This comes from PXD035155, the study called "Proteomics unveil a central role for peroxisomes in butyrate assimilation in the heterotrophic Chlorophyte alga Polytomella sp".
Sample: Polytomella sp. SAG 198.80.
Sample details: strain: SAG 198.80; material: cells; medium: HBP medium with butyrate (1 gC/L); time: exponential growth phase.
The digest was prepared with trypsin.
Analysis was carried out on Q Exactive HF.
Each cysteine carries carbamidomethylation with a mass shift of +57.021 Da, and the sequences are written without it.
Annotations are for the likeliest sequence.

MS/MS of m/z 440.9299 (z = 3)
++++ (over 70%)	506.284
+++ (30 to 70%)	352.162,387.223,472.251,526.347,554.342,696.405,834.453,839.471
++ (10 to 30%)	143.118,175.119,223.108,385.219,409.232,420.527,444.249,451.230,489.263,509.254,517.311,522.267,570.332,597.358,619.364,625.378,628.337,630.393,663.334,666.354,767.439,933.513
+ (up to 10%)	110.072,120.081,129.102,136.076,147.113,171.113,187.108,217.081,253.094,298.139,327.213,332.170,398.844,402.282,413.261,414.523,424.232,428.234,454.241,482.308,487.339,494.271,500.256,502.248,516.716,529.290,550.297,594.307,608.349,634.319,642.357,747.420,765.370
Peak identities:
ion	m/z
imm. H	110.072
y1-H2O	129.102
y1	147.113
b3	327.213
int VDH	352.162
b4-NH3	424.232
int VDHV	451.230
y4	482.308
a5	526.347
b5	554.342
b6-NH3	608.349
b6	625.378
y6	696.405
y7	767.439
b8	839.471
Shortlist:
1. RGINLAVDHVVK (90%)
PTMs: none; Molecular formula: C58H101N19O16; Explained intensity: 32%; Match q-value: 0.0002; Measured neutral mass: 1319.768 Da